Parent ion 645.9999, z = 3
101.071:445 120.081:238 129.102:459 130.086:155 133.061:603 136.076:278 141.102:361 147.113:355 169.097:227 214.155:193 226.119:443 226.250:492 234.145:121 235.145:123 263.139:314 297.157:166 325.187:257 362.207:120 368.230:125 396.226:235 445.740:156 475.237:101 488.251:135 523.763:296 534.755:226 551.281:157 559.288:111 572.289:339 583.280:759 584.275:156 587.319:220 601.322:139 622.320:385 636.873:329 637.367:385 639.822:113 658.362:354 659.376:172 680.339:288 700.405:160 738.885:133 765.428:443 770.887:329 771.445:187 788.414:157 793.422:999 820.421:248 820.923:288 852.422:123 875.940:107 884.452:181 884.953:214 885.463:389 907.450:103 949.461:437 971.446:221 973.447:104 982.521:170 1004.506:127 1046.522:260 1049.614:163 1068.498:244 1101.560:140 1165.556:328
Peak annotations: none made
Peptide matches: unassigned

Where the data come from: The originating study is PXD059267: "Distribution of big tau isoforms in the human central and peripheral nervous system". Sample species: Homo sapiens. For digestion, trypsin was used. The instrument was Orbitrap Exploris 480, and the fragmentation method was HCD.